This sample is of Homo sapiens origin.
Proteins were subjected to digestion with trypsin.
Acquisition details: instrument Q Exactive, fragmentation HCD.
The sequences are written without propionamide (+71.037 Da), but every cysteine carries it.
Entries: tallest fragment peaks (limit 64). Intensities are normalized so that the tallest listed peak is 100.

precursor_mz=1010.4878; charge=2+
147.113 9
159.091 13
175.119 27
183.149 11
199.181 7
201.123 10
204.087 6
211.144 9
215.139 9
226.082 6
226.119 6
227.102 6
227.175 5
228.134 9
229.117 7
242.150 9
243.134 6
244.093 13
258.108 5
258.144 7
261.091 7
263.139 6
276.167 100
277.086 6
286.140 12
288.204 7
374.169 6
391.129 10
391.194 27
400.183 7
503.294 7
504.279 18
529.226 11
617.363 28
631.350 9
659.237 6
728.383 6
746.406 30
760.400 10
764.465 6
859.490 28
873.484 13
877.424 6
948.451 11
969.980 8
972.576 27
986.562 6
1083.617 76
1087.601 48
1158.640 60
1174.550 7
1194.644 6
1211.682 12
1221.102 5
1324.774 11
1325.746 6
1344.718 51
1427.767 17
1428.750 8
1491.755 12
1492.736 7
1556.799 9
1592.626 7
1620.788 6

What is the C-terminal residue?
It is arginine (R).

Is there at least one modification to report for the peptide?
Yes, it bears oxidation on M6.

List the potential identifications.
{"DGLNEM(ox)WADLLELIDTR": "high, 99%"}

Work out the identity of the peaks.
159.091 = imm. W, 175.119 = y(1), 199.181 = int(LL-CO), 201.123 = int(DL-CO), 215.139 = int(LE-CO), 226.082 = int(NE-H2O), 227.175 = int(LL), 228.134 = int(LN), 229.117 = int(DL), 243.134 = int(LE), 244.093 = int(NE), 258.144 = a(3), 276.167 = y(2), 277.086 = int(EM(ox)), 286.140 = b(3), 374.169 = y(3)-NH3, 391.129 = int(NEM(ox)), 391.194 = y(3), 400.183 = b(4), 504.279 = y(4), 529.226 = b(5), 617.363 = y(5), 659.237 = b(6)-NH3, 746.406 = y(6), 859.490 = y(7), 972.576 = y(8), 1087.601 = y(9), 1158.640 = y(10), 1344.718 = y(11), 1491.755 = y(12), 1556.799 = y(13)-CH4SO, 1620.788 = y(13)

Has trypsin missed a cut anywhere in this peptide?
No.

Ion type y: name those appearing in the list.
y1, y2, y3, y4, y5, y6, y7, y8, y9, y10, y11, y12 and y13.

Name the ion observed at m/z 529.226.
The peak at m/z 529.226 is b(5): the first 5 residues (DGLNE), charge 1+.

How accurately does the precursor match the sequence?
Calculation gives m/z 1010.4882, hence an error of -0.4 ppm.